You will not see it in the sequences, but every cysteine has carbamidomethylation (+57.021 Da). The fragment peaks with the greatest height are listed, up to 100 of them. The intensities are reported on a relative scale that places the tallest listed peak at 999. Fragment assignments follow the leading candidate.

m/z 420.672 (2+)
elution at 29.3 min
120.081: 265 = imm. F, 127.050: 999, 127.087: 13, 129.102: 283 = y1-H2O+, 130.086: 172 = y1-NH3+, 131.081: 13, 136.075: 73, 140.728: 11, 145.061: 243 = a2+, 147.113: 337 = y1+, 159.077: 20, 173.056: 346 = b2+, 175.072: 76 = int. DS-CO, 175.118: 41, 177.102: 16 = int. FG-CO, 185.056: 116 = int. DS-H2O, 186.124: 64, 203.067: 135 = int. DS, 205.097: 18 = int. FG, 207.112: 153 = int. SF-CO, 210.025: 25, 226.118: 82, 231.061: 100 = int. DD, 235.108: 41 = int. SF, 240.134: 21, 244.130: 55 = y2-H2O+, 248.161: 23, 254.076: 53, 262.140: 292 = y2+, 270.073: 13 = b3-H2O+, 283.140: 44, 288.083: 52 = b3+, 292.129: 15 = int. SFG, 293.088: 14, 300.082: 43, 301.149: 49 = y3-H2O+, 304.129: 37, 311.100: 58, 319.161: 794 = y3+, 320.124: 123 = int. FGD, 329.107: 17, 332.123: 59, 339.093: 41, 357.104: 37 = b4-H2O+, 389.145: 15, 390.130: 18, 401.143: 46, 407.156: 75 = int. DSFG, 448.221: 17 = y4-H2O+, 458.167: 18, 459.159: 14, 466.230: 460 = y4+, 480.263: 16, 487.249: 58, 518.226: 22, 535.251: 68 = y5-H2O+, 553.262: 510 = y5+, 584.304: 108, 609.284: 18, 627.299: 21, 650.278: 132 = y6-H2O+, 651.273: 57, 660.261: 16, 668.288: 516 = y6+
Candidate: GDDSFGDK [99%]
Theoretical neutral mass: 839.3297 Da | Matched intensity: 72% | Measured neutral mass: 839.329 Da

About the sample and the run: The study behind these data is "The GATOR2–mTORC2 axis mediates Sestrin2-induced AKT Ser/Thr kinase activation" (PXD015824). Sample origin: Homo sapiens. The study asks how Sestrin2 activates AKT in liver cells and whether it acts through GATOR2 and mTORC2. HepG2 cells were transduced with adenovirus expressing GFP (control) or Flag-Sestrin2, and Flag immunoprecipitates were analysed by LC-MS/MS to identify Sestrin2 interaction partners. Sample details: strain: HepG2; material: cell lysate; extract: anti-Flag pull-down; time: 24 h after adenovirus. Cleaved with trypsin. MS2 spectra: HCD, acquired on Orbitrap Fusion.